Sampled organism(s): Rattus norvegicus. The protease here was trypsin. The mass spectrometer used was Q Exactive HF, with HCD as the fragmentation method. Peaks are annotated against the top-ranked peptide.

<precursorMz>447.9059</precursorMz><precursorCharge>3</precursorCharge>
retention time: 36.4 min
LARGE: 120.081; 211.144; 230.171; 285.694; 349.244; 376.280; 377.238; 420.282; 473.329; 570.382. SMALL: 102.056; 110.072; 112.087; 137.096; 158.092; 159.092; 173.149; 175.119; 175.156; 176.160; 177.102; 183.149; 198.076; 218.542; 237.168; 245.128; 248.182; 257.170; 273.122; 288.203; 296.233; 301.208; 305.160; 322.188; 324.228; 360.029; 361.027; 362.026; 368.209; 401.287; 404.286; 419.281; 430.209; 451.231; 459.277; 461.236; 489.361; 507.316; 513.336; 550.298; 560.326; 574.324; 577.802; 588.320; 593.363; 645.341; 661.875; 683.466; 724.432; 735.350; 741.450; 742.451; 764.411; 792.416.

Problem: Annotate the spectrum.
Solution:
102.056 → imm. E
112.087 → imm. R-NH3
120.081 → imm. F
158.092 → y1-NH3
175.119 → y1
230.171 → tag ion
301.208 → b1
305.160 → y2-NH3
322.188 → y2
451.231 → y3
459.277 → b3
550.298 → y4
560.326 → a4
588.320 → b4
645.341 → b5
764.411 → a6
792.416 → b6

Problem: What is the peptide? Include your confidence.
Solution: [+229.1629]-ATGEGFVEFR
Estimated probability: 99%

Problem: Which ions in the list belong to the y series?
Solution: y1, y2, y3 and y4.

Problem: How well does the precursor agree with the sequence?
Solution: A theoretical m/z of 447.9049 puts the error at +2.3 ppm.

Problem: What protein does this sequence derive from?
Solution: RNA-binding protein 12 (Rbm12, A0A9K3Y8G9), residues 470 to 479.